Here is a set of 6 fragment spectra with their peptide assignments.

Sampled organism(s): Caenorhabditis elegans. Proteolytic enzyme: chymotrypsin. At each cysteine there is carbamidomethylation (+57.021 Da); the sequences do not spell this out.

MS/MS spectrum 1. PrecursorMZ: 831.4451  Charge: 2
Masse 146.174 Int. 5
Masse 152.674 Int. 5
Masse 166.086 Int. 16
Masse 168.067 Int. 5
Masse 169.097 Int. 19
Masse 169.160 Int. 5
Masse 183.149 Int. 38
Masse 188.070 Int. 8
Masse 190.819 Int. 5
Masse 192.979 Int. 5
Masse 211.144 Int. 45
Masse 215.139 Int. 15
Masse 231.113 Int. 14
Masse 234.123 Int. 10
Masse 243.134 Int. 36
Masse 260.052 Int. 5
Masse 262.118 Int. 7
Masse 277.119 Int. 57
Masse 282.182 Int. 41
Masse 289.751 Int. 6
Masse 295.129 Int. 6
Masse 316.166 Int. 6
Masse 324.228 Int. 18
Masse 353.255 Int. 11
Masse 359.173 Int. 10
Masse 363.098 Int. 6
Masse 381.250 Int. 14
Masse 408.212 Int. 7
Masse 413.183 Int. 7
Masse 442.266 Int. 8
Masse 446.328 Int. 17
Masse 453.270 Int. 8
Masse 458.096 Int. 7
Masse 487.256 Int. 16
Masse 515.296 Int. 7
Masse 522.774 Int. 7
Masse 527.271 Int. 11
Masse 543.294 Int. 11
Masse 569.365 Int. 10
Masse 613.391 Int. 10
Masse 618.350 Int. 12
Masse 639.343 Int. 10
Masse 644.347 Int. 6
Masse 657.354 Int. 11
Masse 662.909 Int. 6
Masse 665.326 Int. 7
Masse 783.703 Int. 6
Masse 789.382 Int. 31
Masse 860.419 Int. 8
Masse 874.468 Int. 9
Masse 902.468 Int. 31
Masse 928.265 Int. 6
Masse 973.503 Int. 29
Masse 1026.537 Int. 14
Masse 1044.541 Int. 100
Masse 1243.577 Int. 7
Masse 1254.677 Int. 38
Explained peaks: 166.09 = y1, 295.13 = y2, 408.21 = y3, 618.35 = y5, 442.27 = b4, 789.38 = b7, 902.47 = b8, 973.50 = b9, 487.26 = b9^2, 1044.54 = b10, 522.77 = b10^2, 1254.68 = b12, 277.12 = y2-H2O, 211.14 = b2-NH3, 1026.54 = b10-H2O, 874.47 = a8, 169.10 = AP internal, 215.14 = EI-CO internal, 243.13 = EI internal, 282.18 = API internal, 324.23 = PII internal, 453.27 = PIIE internal
Best match: KVVDMSEIAAPIIEF
Confidence: secure, 99%
Chemical formula: C76H124N16O23S | Error: +0.6 ppm | Organism: Caenorhabditis elegans

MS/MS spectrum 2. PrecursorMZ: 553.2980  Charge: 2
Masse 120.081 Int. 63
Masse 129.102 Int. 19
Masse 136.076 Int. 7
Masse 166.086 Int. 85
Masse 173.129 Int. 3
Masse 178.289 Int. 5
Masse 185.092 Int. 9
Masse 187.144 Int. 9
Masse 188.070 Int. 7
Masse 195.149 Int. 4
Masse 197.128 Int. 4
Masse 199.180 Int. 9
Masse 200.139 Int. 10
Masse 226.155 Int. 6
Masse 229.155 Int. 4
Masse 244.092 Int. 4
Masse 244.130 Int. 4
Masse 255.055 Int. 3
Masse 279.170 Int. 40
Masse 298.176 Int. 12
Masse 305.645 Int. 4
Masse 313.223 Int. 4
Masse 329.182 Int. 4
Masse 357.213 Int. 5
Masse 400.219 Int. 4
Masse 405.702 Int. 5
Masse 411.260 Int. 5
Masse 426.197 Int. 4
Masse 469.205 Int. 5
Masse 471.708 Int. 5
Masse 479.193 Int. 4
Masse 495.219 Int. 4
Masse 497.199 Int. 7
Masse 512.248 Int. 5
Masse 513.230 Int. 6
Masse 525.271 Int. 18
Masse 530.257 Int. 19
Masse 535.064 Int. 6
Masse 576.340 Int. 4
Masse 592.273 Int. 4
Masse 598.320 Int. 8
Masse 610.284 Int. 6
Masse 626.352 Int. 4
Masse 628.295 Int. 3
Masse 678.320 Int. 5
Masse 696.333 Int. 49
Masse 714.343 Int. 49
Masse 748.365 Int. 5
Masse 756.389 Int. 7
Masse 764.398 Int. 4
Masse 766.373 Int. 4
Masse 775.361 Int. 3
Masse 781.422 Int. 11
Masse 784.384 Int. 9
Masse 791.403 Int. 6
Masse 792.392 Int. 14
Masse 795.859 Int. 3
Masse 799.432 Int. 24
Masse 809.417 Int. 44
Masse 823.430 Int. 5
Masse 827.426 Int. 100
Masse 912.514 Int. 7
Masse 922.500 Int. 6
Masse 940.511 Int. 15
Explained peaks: 166.09 = y1, 279.17 = y2, 576.34 = y5, 200.14 = b2, 329.18 = b3, 530.26 = b5, 714.34 = b7, 827.43 = b8, 940.51 = b9, 426.20 = b4-NH3, 512.25 = b5-H2O, 513.23 = b5-NH3, 610.28 = b6-NH3, 305.65 = b6-NH3^2, 696.33 = b7-H2O, 809.42 = b8-H2O, 405.70 = b8-NH3^2, 922.50 = b9-H2O, 799.43 = a8, 912.51 = a9, 185.09 = SP internal, 244.09 = EN internal, 298.18 = PSI internal, 411.26 = PSII internal, 120.08 = immonium F
Best match: AKENSPSIIF
Confidence: secure, 99%
Chemical formula: C50H80N12O16 | Error: -0.1 ppm | Organism: Caenorhabditis elegans

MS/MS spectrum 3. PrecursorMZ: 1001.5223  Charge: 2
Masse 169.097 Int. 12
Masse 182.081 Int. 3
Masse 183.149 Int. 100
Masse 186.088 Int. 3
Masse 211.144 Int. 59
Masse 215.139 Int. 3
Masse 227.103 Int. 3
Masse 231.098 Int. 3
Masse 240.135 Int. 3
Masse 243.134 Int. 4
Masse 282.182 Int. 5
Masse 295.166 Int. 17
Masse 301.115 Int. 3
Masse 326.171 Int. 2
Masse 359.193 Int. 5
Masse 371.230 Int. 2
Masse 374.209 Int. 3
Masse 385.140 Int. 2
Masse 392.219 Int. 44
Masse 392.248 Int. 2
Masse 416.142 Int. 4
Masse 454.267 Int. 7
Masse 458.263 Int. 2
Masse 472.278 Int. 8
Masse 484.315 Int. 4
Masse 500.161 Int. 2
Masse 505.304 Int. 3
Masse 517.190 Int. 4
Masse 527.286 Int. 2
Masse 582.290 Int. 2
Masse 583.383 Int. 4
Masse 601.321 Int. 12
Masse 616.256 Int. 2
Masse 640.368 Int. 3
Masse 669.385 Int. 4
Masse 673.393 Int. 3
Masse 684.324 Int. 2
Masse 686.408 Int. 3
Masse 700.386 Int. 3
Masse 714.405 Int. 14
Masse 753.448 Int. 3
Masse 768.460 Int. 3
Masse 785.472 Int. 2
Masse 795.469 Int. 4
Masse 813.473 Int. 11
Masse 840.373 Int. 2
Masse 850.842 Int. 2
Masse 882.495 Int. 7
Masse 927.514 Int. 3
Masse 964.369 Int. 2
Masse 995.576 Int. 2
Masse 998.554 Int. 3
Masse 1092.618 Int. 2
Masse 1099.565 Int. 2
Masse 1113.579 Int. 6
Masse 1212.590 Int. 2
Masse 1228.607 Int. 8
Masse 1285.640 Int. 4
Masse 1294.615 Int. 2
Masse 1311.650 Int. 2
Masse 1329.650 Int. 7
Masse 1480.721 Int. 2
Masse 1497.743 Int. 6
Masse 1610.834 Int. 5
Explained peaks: 182.08 = y1, 295.17 = y2, 392.22 = y3, 505.30 = y4, 673.39 = y6, 231.10 = b2, 359.19 = b3, 472.28 = b4, 601.32 = b5, 714.41 = b6, 813.47 = b7, 927.51 = b8, 998.55 = b9, 1113.58 = b10, 1228.61 = b11, 1329.65 = b12, 1497.74 = b14, 1610.83 = b15, 374.21 = y3-H2O, 454.27 = b4-H2O, 795.47 = b7-H2O, 1311.65 = b12-H2O, 1480.72 = b14-NH3, 686.41 = a6, 282.18 = PAL internal, 301.12 = NAD internal, 371.23 = EKL internal, 416.14 = NADD internal, 484.32 = KLEI internal
Best match: TEKLEIVNADDTPALPIY
Confidence: secure, 99%
Chemical formula: C90H144N20O31 | Error: -0.3 ppm

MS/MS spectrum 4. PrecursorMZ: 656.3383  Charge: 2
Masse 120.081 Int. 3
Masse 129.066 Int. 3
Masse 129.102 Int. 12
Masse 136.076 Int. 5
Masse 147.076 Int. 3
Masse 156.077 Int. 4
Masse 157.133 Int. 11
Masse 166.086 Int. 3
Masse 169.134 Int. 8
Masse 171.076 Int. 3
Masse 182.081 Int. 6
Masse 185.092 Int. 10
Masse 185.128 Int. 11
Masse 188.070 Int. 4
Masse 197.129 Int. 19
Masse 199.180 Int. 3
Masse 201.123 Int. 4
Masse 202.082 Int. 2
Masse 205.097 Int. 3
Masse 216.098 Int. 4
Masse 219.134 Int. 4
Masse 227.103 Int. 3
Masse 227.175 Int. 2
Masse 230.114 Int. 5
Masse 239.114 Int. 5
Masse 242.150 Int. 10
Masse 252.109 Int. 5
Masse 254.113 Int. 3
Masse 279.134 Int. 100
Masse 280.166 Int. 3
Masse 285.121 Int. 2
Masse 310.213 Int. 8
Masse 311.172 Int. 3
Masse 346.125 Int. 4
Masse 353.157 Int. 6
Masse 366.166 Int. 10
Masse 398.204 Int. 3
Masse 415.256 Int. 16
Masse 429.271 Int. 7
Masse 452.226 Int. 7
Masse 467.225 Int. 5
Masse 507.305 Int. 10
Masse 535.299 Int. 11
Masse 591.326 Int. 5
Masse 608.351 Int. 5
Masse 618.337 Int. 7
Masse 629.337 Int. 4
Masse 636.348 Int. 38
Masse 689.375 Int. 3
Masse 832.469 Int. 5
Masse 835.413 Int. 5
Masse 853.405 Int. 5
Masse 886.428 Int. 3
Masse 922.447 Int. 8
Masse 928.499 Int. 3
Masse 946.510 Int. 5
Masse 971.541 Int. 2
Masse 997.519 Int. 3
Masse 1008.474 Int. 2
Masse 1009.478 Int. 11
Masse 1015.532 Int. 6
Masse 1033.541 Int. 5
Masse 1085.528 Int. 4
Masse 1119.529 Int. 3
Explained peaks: 182.08 = y1, 279.13 = y2, 366.17 = y3, 185.13 = b2, 535.30 = b5, 636.35 = b6, 832.47 = b8, 946.51 = b9, 1033.54 = b10, 618.34 = b6-H2O, 928.50 = b9-H2O, 1015.53 = b10-H2O, 157.13 = a2, 507.31 = a5, 608.35 = a6, 169.13 = PV-CO internal, 185.09 = SP internal, 197.13 = PV internal, 202.08 = NS internal, 239.11 = HT internal, 252.11 = NH internal, 311.17 = PVN internal, 353.16 = NHT internal, 398.20 = PVNS internal, 452.23 = VNHT internal, 136.08 = immonium Y
Best match: ALVNHTPVNSPY
Confidence: secure, 99%
Chemical formula: C59H90N16O18 | Error: +0.1 ppm | Organism: Caenorhabditis elegans

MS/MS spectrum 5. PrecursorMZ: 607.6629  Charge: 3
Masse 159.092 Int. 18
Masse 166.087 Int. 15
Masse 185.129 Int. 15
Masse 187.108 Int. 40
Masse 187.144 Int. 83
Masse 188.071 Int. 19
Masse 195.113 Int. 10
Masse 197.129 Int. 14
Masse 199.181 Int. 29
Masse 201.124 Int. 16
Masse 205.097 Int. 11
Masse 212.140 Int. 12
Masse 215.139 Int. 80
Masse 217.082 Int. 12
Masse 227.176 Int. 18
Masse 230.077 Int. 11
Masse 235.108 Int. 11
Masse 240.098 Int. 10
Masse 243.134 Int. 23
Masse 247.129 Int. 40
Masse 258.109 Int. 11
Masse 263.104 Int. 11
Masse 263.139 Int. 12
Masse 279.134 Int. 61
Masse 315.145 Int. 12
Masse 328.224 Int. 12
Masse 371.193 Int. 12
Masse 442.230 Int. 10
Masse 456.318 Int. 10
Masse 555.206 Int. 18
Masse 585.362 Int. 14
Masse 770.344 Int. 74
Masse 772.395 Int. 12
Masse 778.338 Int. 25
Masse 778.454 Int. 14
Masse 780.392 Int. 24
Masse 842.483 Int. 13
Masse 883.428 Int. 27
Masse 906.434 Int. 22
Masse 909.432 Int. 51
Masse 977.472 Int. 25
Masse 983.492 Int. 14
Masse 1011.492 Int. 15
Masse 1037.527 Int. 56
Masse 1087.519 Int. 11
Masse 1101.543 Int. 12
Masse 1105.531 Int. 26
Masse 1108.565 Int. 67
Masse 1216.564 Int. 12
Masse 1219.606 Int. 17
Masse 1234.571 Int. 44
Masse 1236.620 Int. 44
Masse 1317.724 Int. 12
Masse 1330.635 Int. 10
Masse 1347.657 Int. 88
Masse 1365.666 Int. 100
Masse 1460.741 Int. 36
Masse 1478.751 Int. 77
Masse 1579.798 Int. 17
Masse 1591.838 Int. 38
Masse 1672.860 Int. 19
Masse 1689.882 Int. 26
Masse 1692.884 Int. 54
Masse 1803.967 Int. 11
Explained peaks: 247.13 = y2, 780.39 = y6, 909.43 = y7, 1037.53 = y8, 1108.57 = y9, 1236.62 = y10, 1365.67 = y11, 1478.75 = y12, 1591.84 = y13, 1692.88 = y14, 456.32 = b4, 585.36 = b5, 1689.88 = b14, 1219.61 = y10-NH3, 1347.66 = y11-H2O, 1460.74 = y12-H2O, 212.14 = b2-H2O, 1672.86 = b14-NH3, 187.14 = TI-CO internal, 197.13 = TI-H2O internal, 199.18 = II-CO internal, 215.14 = TI internal, 217.08 = TD internal, 227.18 = II internal, 240.10 = EQ-H2O internal, 243.13 = IE internal, 258.11 = EQ internal, 328.22 = TII internal, 371.19 = IEQ internal, 442.23 = IEQA internal
Best match: KTIIEQAKEREFTDL
Confidence: secure, 99%
Chemical formula: C80H133N21O27 | Error: -0.6 ppm | Organism: Caenorhabditis elegans

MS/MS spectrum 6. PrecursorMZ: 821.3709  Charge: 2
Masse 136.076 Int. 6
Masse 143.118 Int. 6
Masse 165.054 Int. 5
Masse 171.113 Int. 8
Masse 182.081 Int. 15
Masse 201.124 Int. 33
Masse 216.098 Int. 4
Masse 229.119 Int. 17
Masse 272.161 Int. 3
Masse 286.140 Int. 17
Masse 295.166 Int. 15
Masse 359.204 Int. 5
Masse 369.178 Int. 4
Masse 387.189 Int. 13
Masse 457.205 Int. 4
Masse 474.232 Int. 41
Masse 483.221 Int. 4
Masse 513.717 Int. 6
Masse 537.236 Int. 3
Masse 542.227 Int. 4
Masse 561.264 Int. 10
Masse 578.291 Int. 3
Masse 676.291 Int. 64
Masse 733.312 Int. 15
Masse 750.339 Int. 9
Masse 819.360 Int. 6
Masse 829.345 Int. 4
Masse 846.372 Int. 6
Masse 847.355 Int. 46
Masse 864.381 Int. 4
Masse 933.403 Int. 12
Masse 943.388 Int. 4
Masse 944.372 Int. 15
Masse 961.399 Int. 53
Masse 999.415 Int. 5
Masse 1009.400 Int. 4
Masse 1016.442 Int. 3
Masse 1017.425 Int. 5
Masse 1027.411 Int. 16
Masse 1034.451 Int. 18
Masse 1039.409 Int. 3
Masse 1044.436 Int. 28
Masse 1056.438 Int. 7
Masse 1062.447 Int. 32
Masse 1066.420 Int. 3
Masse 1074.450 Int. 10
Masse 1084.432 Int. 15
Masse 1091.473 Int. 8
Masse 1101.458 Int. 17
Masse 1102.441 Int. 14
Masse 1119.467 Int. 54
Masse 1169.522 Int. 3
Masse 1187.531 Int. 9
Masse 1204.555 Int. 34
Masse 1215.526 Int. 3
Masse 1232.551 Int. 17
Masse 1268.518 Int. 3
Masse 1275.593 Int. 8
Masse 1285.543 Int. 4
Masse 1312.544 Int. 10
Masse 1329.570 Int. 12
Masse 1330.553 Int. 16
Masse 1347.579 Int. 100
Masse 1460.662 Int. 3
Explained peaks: 182.08 = y1, 295.17 = y2, 359.20 = b3, 474.23 = b4, 561.26 = b5, 676.29 = b6, 733.31 = b7, 847.36 = b8, 961.40 = b9, 1062.45 = b10, 1119.47 = b11, 1232.55 = b12, 1347.58 = b13, 1460.66 = b14, 457.21 = b4-NH3, 829.35 = b8-H2O, 943.39 = b9-H2O, 944.37 = b9-NH3, 1044.44 = b10-H2O, 1101.46 = b11-H2O, 1102.44 = b11-NH3, 1215.53 = b12-NH3, 1329.57 = b13-H2O, 1330.55 = b13-NH3, 819.36 = a8, 933.40 = a9, 1034.45 = a10, 1091.47 = a11, 1204.56 = a12, 143.12 = GL-CO internal, 171.11 = GL internal, 201.12 = LD-CO internal, 216.10 = NT internal, 229.12 = LD internal, 272.16 = TGL internal, 286.14 = GLD internal, 387.19 = TGLD internal, 136.08 = immonium Y
Best match: RTTDSDGNNTGLDLY
Confidence: secure, 99%
Chemical formula: C66H104N20O29 | Error: -0.3 ppm | Organism: Caenorhabditis elegans